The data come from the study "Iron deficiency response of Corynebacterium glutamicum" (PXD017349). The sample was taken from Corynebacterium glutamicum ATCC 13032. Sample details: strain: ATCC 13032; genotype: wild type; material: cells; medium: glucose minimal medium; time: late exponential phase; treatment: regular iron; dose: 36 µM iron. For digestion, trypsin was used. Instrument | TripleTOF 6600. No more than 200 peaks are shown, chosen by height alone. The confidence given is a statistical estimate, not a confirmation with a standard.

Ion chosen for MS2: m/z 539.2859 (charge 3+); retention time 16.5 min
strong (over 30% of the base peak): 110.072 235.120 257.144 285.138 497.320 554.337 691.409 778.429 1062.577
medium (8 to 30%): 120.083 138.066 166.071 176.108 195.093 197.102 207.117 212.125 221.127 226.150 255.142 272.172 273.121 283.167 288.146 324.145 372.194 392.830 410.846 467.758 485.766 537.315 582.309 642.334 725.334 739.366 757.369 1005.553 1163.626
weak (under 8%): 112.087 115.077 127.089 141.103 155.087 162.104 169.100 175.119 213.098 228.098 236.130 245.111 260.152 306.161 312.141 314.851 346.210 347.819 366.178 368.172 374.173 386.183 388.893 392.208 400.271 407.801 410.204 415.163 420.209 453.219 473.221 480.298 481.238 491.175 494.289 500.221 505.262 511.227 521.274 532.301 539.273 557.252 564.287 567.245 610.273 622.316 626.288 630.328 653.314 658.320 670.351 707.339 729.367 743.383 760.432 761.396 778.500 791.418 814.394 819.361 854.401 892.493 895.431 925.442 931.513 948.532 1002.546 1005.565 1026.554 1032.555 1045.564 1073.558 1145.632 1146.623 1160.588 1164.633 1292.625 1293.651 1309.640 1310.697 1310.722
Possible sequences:
* APHFTGGGISHGPKPR (confidence 99%)
Mods: none | Molecular formula: C72H110N24O19 | Precursor error: -1.3 ppm | Backbone bonds with an ion: 14 of 15 | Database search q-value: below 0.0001 | Protein match: Large ribosomal subunit protein uL4 (rplD, Q8NT08) | Residues: 82-97 | Taxon: Corynebacterium glutamicum | Neutral mass: 1614.836 Da
Interpreted peaks: 110.072 (imm(H)); 112.087 (imm(R-17)); 120.083 (imm(F)); 141.103 (a2); 169.100 (b2); 175.119 (y1); 235.120 (int PH); 255.142 (y2-17); 272.172 (y2); 273.121 (int TGGG); 288.146 (b3-18); 306.161 (b3); 346.210 (y6^2+); 368.172 (int HFT-18); 386.183 (int HFT); 400.271 (y3); 453.219 (b4); 480.298 (y4-17); 497.320 (y4); 537.315 (y5-17); 554.337 (y5); 582.309 (y12^2+); 691.409 (y6); 725.334 (b8); 760.432 (y7-18); 761.396 (y7-17); 778.429 (y7); 925.442 (b10); 931.513 (y9-17); 948.532 (y9); 1005.553 (y10); 1045.564 (y11-17); 1062.577 (y11); 1145.632 (y12-18); 1146.623 (y12-17); 1163.626 (y12); 1164.633 (y12 iso1); 1293.651 (y13-17); 1310.697 (y13)